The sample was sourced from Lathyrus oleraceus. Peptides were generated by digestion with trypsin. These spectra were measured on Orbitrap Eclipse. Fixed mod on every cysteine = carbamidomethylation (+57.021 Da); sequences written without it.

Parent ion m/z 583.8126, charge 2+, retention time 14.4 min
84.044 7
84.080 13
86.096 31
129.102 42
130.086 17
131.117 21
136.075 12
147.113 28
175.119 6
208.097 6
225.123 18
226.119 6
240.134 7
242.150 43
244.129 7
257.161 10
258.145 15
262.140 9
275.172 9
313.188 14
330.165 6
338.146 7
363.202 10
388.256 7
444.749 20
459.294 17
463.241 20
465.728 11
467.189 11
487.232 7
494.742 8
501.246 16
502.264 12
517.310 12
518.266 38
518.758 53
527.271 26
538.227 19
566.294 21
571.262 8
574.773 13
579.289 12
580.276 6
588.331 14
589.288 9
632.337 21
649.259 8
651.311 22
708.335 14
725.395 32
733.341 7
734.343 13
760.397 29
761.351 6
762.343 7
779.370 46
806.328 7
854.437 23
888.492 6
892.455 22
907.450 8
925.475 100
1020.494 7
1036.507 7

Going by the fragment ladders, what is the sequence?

A precursor at m/z 583.8126 with charge 2+ means a neutral mass of 1165.611 Da.

Reading from the C-terminal end, the y series starts at water plus a proton (19.018):
y1 147.113: +128.095 = K
y2 275.172: +128.059 = Q
y3 388.256: +113.084 = L/I
y4 459.294: +71.038 = A
y5 588.331: +129.037 = E
y6 725.395: +137.064 = H
y7 854.437: +129.042 = E
y8 925.475: +71.038 = A
Gap between the last y ion and the whole peptide (MH+): 241.14 = maybe L/I + Q; order not shown

Start at 1.007 (a proton) and follow the b series from the N-terminus:
b2 242.150: +241.143 = maybe L/I + Q; order not shown
b3 313.188: +71.038 = A
b5 579.289: +266.101 = maybe E + H; order not shown
b6 708.335: +129.046 = E
b7 779.370: +71.035 = A
b8 892.455: +113.085 = L/I
Subtract the last b ion from the whole peptide (MH+, less water): 256.15 = maybe K + Q; order not shown

Together the steps give <241.143>AEHEALQK, with each open stretch written as its mass. L = Leu or Ile.

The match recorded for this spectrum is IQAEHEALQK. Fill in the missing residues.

241.143 = IQ (calculated 241.143)
Peptide mass: 1165.609 Da (calculated).

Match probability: 99%
Labelled peaks:
* 84.044 = imm E-H2O
* 84.080 = imm K-NH3
* 86.096 = imm L/I
* 129.102 = y1-H2O
* 130.086 = y1-NH3
* 147.113 = y1
* 225.123 = b2-NH3
* 242.150 = b2
* 257.161 = y2-H2O
* 258.145 = y2-NH3
* 275.172 = y2
* 313.188 = b3
* 338.146 = AEH internal
* 363.202 = y6 2+
* 388.256 = y3
* 459.294 = y4
* 463.241 = y8 2+
* 467.189 = AEHE internal
* 518.266 = y9-H2O 2+
* 518.758 = y9-NH3 2+
* 527.271 = y9 2+
* 579.289 = b5
* 588.331 = y5
* 708.335 = b6
* 725.395 = y6
* 762.343 = b7-NH3
* 779.370 = b7
* 854.437 = y7
* 892.455 = b8
* 925.475 = y8
* 1036.507 = y9-NH3